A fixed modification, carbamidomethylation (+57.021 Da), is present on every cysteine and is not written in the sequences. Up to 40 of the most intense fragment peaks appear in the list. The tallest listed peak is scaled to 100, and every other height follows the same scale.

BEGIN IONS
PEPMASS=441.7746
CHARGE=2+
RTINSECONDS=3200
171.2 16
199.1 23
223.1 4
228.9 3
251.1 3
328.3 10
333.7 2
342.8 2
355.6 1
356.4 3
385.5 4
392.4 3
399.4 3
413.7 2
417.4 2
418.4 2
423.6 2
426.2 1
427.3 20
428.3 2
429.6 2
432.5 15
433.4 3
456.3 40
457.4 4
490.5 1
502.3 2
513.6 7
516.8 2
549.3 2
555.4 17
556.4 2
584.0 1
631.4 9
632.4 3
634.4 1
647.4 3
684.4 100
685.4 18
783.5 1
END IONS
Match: VVEVPLAR (0.99)
Mods: none; Chemical formula: C40H71N11O11; Monoisotopic mass: 881.5335 Da; Cleavages seen: 4 of 7; Neutral mass: 881.535 Da; Order not shown by the fragments: P5-R8
Ions assigned: a2 at 171.2 | b2 at 199.1 | y4 2+ at 228.9 | b3 at 328.3 | y6 2+ at 342.8 | y7 2+ at 392.4 | a4 at 399.4 | b4 at 427.3 | b4 isotope at 428.3 | y4 at 456.3 | y4 isotope at 457.4 | y5 at 555.4 | y5 isotope at 556.4 | y6 at 684.4 | y6 isotope at 685.4

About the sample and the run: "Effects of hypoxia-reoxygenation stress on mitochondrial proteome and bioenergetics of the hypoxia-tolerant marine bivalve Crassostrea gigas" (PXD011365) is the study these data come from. Organism: Magallana gigas. Experimental condition: material: gill mitochondria; extract: phosphoprotein-enriched mitochondrial proteins. Digestion enzyme: trypsin. Ions fragmented via CID. Expect fragment mass errors of up to 0.5 m/z.